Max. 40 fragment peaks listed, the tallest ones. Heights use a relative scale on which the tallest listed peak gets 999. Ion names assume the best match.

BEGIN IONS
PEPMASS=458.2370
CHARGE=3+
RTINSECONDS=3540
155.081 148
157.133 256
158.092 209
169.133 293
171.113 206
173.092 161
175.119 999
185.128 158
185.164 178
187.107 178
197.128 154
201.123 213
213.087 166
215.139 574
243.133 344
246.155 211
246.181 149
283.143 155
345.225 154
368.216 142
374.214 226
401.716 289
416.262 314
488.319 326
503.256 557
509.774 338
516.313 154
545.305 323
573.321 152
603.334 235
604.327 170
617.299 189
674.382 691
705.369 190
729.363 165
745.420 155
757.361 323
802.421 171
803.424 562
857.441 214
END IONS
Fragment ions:
y1+	175.119
a2+	215.139
y4+	503.256
b2+	243.133
b6+	757.361
y6++	401.716
y3+	374.214
y2+	246.155
y1-NH3+	158.092
y6+	802.421
a6+	729.363
Best match: IERDGWIEQAR
P(correct): 0.99
Could also be: none in contention
Modifications: none
Elemental formula: C59H93N19O19
Precursor mass error: -0.2 ppm
Intensity explained: 38%
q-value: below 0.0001
Organism: Ruegeria pomeroyi
Precursor neutral mass: 1371.689 Da
Order not shown by the fragments: I1-E2, R3-G5

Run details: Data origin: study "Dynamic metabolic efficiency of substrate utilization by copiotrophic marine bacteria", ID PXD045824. The study covers Alteromonas macleodii and Ruegeria pomeroyi DSS-3. The digesting enzyme was trypsin. The mass spectrometer used for acquisition was Orbitrap Fusion.